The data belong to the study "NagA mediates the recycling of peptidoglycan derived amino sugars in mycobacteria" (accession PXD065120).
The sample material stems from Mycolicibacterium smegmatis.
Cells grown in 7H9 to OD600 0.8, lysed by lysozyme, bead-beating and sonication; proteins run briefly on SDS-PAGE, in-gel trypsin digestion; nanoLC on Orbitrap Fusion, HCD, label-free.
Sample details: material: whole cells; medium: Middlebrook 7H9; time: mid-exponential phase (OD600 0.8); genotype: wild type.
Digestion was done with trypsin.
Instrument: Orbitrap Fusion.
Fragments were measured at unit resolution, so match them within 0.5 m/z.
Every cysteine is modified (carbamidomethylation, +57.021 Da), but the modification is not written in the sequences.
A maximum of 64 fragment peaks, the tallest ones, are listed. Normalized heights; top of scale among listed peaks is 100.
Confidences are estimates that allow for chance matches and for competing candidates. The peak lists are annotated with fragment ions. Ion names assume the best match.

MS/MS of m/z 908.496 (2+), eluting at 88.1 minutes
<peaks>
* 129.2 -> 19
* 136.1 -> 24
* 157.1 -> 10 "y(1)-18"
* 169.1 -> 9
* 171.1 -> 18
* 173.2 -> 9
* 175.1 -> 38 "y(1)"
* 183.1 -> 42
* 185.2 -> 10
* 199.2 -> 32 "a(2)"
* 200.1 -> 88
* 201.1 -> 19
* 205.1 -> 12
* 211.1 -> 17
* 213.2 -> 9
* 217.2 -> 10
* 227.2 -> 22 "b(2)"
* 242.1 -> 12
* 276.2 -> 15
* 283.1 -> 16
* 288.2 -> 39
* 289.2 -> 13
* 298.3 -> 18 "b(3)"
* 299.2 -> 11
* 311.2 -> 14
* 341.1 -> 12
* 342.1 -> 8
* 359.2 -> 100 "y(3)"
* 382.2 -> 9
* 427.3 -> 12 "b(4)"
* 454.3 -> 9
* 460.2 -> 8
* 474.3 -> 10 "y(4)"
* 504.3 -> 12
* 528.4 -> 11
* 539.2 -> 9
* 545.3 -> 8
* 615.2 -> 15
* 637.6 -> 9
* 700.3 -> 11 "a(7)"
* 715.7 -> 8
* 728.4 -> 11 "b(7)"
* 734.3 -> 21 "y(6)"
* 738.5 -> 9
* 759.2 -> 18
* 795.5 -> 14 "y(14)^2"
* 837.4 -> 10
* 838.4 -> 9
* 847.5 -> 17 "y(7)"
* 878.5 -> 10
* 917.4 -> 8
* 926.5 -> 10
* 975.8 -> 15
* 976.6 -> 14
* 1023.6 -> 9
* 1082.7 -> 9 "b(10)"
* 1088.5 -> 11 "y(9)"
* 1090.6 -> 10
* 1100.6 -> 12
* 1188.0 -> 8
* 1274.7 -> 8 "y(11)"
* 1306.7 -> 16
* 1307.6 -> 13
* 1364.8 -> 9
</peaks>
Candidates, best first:
  LIAEDGELKLFLDPSR [99%]
Mods: none; Formula: C82H134N20O26; Share of listed intensity explained: 33%; Bond coverage: 10 of 15; Source protein: NAD(P)H nitroreductase acg (MSMEI_5108, I7G751); Protein positions: 32-47